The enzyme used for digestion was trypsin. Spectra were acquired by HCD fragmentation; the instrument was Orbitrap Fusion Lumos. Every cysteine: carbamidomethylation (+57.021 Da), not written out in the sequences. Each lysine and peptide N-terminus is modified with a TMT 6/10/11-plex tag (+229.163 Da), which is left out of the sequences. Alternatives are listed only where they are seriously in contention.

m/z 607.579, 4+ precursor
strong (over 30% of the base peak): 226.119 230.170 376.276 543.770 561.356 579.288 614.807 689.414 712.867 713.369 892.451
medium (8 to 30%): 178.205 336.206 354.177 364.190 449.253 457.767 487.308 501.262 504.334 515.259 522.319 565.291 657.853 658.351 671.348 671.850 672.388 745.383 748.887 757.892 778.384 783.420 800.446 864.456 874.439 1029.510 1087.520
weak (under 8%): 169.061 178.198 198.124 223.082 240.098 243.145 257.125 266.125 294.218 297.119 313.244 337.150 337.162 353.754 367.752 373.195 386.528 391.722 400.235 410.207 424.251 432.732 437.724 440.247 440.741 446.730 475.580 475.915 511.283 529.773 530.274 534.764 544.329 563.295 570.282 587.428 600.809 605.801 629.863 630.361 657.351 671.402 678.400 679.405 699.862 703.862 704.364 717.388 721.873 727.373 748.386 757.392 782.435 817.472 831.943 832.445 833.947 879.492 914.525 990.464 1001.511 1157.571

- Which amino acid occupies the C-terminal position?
  The residue is lysine (K).

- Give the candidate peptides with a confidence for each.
  #1 GHSFSFHGAALTAPQQGQK (confident, 99%)

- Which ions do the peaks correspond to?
  - 198.124: PQ-CO internal
- 226.119: PQ internal
- 230.170: cleaved tag
- 257.125: QQ internal
- 266.125: HGA internal
- 337.162: HGAA internal
- 354.177: PQQ internal
- 364.190: b5-H2O 2+
- 373.195: b5 2+
- 376.276: y1
- 386.528: b9 3+
- 410.207: b10 3+
- 424.251: b2
- 437.724: b6-H2O 2+
- 446.730: b6 2+
- 449.253: y6-NH3 2+
- 457.767: y6 2+
- 487.308: y2-NH3
- 504.334: y2
- 511.283: b3
- 515.259: b7 2+
- 534.764: b8-H2O 2+
- 543.770: b8 2+
- 544.329: y3-NH3
- 561.356: y3
- 570.282: b9-H2O 2+
- 579.288: b9 2+
- 605.801: b10-H2O 2+
- 614.807: b10 2+
- 658.351: b4
- 671.348: b11 2+
- 671.402: y4-H2O
- 671.850: b11 2+ isotope
- 672.388: y4-NH3
- 689.414: y4
- 712.867: b12-H2O 2+
- 713.369: b12-H2O 2+ isotope
- 717.388: a5
- 721.873: b12 2+
- 727.373: b5-H2O
- 745.383: b5
- 748.386: b13-H2O 2+
- 757.392: b13 2+
- 800.446: y5-NH3
- 817.472: y5
- 864.456: a6
- 874.439: b6-H2O
- 892.451: b6
- 914.525: y6
- 1001.511: a7
- 1029.510: b7
- 1157.571: b9
Likely also present: KFPPDGSAPYGAR, charge 3, m/z 607.67; its peaks: y5 563.295, y8 778.384, y10 990.464, y11 1087.520